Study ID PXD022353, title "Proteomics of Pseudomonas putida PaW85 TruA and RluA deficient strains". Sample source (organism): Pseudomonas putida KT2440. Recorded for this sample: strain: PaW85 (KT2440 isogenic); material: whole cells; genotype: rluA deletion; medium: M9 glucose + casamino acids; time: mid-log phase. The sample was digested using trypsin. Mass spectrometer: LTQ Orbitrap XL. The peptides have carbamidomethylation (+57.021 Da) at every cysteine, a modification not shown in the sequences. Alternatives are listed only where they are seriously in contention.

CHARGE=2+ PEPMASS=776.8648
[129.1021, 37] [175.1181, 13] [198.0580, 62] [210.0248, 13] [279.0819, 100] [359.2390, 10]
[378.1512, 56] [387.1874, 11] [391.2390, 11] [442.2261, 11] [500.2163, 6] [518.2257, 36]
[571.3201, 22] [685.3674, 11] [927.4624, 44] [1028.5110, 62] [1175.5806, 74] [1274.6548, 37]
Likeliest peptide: MM[+15.9949]VFTGNANPDLAR 0.55 or M[+15.9949]MVFTGNANPDLAR 0.45
Interpreted peaks (top candidate): {"175.12": "y1 +R", "359.24": "y3 +LA", "571.32": "y5 +PD", "685.37": "y6 +N", "927.46": "y9 +GNA", "1028.51": "y10 +T", "1175.58": "y11 +F", "1274.65": "y12 +V", "279.08": "b2 +MM[+15.9949]", "378.15": "b3 +V"}